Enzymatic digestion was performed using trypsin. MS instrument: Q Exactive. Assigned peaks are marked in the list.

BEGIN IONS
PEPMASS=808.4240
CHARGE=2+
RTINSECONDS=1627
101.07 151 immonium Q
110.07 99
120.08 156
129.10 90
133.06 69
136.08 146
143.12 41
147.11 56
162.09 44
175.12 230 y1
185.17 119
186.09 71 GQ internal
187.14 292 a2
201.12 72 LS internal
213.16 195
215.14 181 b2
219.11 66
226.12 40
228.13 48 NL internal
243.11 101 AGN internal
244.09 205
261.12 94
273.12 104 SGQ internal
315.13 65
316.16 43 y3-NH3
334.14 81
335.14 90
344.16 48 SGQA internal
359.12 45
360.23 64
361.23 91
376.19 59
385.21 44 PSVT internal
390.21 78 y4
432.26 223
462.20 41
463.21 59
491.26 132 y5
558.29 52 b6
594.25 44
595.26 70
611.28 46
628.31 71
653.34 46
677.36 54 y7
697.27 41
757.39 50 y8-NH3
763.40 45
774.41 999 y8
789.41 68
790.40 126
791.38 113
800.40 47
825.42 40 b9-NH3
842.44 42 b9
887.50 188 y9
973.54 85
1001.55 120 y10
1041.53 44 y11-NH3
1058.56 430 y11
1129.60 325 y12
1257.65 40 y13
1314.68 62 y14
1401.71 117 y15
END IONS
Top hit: TLSGQAGNLPSVTGASR
Est. probability: 99%
Competing matches: none
Formula: C66H114N22O25
Mass error: +0.6 ppm